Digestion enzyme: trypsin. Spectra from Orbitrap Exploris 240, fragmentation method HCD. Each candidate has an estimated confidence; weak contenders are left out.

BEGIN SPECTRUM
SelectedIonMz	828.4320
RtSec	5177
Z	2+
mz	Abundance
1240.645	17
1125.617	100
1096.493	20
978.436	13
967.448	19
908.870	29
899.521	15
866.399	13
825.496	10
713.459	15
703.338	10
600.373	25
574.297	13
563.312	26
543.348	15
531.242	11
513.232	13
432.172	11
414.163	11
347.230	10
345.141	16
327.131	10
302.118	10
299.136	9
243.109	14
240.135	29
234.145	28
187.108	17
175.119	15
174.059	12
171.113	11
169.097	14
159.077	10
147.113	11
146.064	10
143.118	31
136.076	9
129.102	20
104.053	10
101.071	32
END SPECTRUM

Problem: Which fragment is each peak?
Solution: b3-H2O (240.14), y2 (234.15), y6 (600.37), y1-H2O (129.10), y12 (1240.65), b2 (187.11), y9 (899.52), y5 (543.35), y7 (713.46), b2-H2O (169.10), y1 (147.11), y3 (347.23)

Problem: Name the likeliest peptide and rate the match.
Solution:
1. VSAGTEPDADLGPVISK - confident, 99%